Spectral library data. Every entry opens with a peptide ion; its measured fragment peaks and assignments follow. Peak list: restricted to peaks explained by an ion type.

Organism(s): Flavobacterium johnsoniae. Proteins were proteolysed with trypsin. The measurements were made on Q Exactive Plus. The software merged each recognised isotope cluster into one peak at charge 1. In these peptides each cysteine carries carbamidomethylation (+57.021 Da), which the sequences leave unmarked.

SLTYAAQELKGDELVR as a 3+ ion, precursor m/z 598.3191
1592.83 (84) y14; 1491.78 (54) y13; 1328.72 (71) y12; 1257.68 (5) y11; 1186.65 (13) y10
1169.61 (2) y10-NH3; 1168.63 (16) y10-H2O; 1058.59 (27) y9; 929.54 (26) y8; 816.46 (32) y7
737.88 (3) y13-NH3^2+; 688.36 (51) y6; 629.34 (33) y11^2+; 516.32 (12) y4; 465.27 (2) y8^2+
408.73 (3) y7^2+; 400.18 (6) internal AAQE; 387.27 (3) y3; 336.15 (12) internal TYA; 329.15 (4) internal AQE
302.17 (6) b3; 284.16 (4) b3-H2O; 265.12 (13) internal TY; 258.11 (3) internal QE; 247.11 (3) internal TY-H2O
242.19 (3) internal LK; 237.12 (29) internal TY-CO; 235.11 (6) internal YA; 215.14 (3) internal LT; 213.16 (4) internal LV
207.11 (3) internal YA-CO; 201.12 (29) b2; 200.10 (4) internal AQ; 185.17 (4) internal LV-CO; 175.12 (12) y1
173.13 (100) a2; 143.08 (2) internal AA; 136.08 (12) immonium Y
Certainty: very high

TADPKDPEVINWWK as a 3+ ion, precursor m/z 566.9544
1071.57 (45) y8; 854.39 (35) b8; 746.39 (35) y5; 633.31 (17) y4; 341.18 (39) internal DPK
333.19 (23) y2; 173.09 (51) b2; 159.09 (22) immonium W; 147.11 (32) y1; 145.10 (100) a2
130.09 (21) y1-NH3; 129.10 (60) y1-H2O
Certainty: very high